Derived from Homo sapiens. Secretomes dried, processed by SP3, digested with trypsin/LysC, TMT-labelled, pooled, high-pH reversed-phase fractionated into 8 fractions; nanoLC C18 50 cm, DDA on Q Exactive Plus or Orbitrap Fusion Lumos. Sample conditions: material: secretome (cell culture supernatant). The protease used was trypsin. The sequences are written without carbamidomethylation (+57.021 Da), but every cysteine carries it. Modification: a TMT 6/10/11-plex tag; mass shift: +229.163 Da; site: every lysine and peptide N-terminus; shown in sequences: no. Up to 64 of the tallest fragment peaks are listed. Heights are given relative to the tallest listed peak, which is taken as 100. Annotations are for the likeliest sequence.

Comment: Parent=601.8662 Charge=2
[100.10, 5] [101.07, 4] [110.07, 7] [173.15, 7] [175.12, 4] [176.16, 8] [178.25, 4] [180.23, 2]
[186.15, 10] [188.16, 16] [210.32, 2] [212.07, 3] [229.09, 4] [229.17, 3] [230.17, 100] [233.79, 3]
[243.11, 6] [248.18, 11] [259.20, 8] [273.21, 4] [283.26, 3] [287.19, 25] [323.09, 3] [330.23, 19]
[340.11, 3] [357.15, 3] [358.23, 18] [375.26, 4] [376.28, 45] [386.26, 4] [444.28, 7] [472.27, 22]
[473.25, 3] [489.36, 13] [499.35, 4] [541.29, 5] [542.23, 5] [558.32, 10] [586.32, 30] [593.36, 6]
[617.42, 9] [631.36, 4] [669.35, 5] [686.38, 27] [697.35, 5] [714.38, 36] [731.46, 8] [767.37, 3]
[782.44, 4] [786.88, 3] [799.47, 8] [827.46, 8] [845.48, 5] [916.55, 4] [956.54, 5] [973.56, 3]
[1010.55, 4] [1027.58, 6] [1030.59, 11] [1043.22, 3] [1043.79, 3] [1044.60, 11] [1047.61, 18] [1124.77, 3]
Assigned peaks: 230.17 [intact tag]; 376.28 [y1]; 714.38 [b5]; 586.32 [b4]; 686.38 [a5]; 287.19 [b1]; 472.27 [b3]; 330.23 [a2]; 358.23 [b2]; 489.36 [y2]; 558.32 [a4]; 617.42 [y3]; 827.46 [b6]; 799.47 [a6]; 731.46 [y4]; 259.20 [a1]; 444.28 [a3]; 593.36 [precursor-NH3^2+]; 243.11 [internal NQ]; 697.35 [b5-NH3]; 229.09 [internal NN]; 101.07 [Q immonium]; 357.15 [internal NNQ]
Top candidate: GANNQIK, probability 99%
Modifications: only the fixed ones
Elemental formula: C46[13C]8H93N13[15N]2O15
Calculated monoisotopic mass: 1201.7185 Da
Error: -0.5 ppm
Matched intensity: 66%
Bond coverage: 6 of 6
Species: Homo sapiens
Observed mass: 1201.718 Da
Order not shown by the fragments: none